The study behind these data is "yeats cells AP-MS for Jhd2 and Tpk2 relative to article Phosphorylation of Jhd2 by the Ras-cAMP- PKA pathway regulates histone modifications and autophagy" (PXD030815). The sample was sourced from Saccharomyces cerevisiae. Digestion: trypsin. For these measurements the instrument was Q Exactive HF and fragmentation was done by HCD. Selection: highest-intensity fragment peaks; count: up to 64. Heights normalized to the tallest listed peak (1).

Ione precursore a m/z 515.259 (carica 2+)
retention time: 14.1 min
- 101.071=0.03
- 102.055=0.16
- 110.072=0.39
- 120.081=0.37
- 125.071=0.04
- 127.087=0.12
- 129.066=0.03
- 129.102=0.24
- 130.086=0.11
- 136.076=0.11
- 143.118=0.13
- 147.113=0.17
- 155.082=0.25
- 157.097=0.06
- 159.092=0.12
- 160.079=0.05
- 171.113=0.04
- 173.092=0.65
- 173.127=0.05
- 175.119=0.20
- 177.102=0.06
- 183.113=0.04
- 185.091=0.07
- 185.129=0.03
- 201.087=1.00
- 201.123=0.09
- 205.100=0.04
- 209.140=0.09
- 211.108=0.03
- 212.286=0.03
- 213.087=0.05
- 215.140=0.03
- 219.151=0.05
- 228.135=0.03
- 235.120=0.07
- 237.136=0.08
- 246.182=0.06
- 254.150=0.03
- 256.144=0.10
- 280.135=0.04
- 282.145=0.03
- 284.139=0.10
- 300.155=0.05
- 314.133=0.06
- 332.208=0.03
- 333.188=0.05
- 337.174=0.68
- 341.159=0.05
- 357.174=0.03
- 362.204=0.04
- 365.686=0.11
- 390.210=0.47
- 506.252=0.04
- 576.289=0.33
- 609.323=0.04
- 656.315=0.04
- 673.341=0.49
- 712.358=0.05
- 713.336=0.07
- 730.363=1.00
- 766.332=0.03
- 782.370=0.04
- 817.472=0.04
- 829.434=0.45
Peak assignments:
y1 +R: 175.119
y3 +SA: 333.188
y4 +G: 390.210
y5 +W: 576.289
y6 +P: 673.341
y6++: 337.174
y7 +G: 730.363
y7++: 365.686
y8 +V: 829.434
b2 +AE: 201.087
b3 +V: 300.155
b4 +G: 357.174
y5-NH3++: 280.135
y6-NH3: 656.315
y7-H2O: 712.358
y7-NH3: 713.336
b3-H2O: 282.145
a2: 173.092
parent-H2O++: 506.252
GP-CO internal: 127.087
VG-CO internal: 129.102
GP internal: 155.082
VG internal: 157.097
VGP internal: 254.150
PW-CO internal: 256.144
PW internal: 284.139
GPW internal: 341.159
imm(E): 102.055
imm(W): 159.092
Candidate: AEVGPWGSAR, 99%
Share of listed intensity explained: 72%
Bonds covered: 7 of 9
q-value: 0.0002
Species: Saccharomyces cerevisiae
Observed mass: 1028.503 Da
Peptide ends: one end was not made by the enzyme
Stretches of unproven order: A1-E2, S8-A9